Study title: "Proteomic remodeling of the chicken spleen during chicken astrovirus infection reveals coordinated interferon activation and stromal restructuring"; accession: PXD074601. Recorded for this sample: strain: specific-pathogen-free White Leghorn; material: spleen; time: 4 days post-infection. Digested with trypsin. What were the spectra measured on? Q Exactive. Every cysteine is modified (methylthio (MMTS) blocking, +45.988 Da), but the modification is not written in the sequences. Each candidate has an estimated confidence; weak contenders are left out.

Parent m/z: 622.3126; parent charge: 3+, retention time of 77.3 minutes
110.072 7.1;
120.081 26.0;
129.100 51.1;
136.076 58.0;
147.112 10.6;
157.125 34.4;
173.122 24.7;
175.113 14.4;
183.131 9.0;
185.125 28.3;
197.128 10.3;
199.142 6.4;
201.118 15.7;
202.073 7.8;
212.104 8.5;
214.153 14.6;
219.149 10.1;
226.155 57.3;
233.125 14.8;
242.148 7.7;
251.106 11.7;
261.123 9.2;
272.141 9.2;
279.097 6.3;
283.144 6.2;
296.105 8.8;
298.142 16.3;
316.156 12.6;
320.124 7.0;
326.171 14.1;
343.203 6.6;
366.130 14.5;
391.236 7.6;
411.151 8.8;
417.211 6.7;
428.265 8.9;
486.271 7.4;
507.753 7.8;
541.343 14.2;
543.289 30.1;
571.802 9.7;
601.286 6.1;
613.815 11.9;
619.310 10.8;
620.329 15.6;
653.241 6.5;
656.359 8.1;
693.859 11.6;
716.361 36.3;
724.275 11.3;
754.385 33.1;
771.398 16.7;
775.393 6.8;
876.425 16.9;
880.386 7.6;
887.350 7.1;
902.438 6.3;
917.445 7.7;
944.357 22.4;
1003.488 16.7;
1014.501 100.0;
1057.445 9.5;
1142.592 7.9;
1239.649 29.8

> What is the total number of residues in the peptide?
16 residues in total.

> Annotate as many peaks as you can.
y5 (543.289), y7 (754.385), y8 (917.445), y9 (1014.501), y9^2 (507.753), y10 (1142.592), y10^2 (571.802), y11 (1239.649), y11^2 (620.329), y12^2 (693.859), y13^2 (775.393), y15^2 (876.425), b3-18 (298.142), b7-18^2 (417.211), int SDY (366.130), int PKPY (486.271), imm(F) (120.081), imm(Y) (136.076)

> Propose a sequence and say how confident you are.
ISDYFPKPYPNPEAAR
How sure: 99%
Could also be: -
Likely interfering peptide: ALLGYADNQCK (2+), giving y1 (147.112), y5 (653.241), y6 (724.275), y8 (944.357), y9 (1057.445)